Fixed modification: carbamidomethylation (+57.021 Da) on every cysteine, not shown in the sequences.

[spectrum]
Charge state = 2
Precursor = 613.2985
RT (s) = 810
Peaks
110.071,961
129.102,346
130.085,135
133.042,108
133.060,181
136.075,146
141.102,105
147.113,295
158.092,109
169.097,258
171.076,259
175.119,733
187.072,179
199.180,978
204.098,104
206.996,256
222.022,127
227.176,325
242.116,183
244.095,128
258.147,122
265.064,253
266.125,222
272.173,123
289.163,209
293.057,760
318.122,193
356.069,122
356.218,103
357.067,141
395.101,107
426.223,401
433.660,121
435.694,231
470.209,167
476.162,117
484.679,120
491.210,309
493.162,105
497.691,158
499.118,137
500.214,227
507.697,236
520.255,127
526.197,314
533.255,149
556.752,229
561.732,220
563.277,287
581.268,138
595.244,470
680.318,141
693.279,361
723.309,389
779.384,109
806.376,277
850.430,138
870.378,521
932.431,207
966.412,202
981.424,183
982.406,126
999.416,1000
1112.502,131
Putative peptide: LIEFCHHNR - 0.99
Matched intensity: 46%; Cleavages seen: 8 of 8; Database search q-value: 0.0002; Taxon: Bos taurus
Explained peaks: 999.416 [y7], 199.180 [a2], 110.071 [imm H], 175.119 [y1], 870.378 [y6], 426.223 [y3], 723.309 [y5], 227.176 [b2], 491.210 [y7-H2O 2+], 563.277 [y4], 435.694 [y6 2+], 556.752 [y8 2+], 500.214 [y7 2+], 289.163 [y2], 981.424 [y7-H2O], 1112.502 [y8], 982.406 [y7-NH3], 158.092 [y1-NH3], 133.042 [imm C(cam)], 356.218 [b3]

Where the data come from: The sample material stems from Bos taurus. The sample: strain: Holstein; material: rumen epithelium. The digestion used trypsin. Peptides were fragmented with HCD and the spectra were recorded on Q Exactive HF.